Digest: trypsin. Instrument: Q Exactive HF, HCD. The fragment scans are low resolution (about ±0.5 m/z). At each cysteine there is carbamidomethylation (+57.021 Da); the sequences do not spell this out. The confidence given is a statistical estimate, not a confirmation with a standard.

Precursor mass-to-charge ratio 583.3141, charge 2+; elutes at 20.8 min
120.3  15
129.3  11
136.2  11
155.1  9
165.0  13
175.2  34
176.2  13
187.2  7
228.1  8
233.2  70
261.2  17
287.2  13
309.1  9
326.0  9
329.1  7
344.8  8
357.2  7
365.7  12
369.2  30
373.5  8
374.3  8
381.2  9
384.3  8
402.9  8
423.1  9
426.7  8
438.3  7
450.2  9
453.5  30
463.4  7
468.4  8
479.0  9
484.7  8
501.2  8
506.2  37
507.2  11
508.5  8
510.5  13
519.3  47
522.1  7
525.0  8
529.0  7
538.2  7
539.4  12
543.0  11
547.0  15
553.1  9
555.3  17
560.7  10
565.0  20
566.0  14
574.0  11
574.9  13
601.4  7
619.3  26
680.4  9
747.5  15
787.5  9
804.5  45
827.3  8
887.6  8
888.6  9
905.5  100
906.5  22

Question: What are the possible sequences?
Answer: FLTGQLHGHR
Certainty: 99%

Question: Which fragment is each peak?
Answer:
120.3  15 ?
129.3  11 ?
136.2  11 ?
155.1  9 ?
165.0  13 ?
175.2  34 y1
176.2  13 ?
187.2  7 ?
228.1  8 ?
233.2  70 a2
261.2  17 b2
287.2  13 ?
309.1  9 ?
326.0  9 ?
329.1  7 ?
344.8  8 ?
357.2  7 ?
365.7  12 ?
369.2  30 y3
373.5  8 ?
374.3  8 y6 2+
381.2  9 ?
384.3  8 ?
402.9  8 y7 2+
423.1  9 ?
426.7  8 ?
438.3  7 ?
450.2  9 ?
453.5  30 y8 2+
463.4  7 ?
468.4  8 ?
479.0  9 ?
484.7  8 ?
501.2  8 ?
506.2  37 y4
507.2  11 y4 iso1
508.5  8 ?
510.5  13 ?
519.3  47 ?
522.1  7 ?
525.0  8 ?
529.0  7 ?
538.2  7 ?
539.4  12 ?
543.0  11 ?
547.0  15 ?
553.1  9 ?
555.3  17 ?
560.7  10 ?
565.0  20 ?
566.0  14 ?
574.0  11 ?
574.9  13 ?
601.4  7 y5-H2O
619.3  26 y5
680.4  9 ?
747.5  15 y6
787.5  9 y7-NH3
804.5  45 y7
827.3  8 ?
887.6  8 y8-H2O
888.6  9 ?
905.5  100 y8
906.5  22 y8 iso1

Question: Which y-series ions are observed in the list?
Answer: y1, y3, y4, y5, y6, y7 and y8.

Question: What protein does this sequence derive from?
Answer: Nucleoside diphosphate phosphatase ENTPD5 (ENTPD5, O75356), residues 182 to 191.

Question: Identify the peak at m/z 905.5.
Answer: The peak at m/z 905.5 is assigned to y8, which represents the last 8 residues (TGQLHGHR), charge 1+.

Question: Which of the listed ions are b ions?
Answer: b2.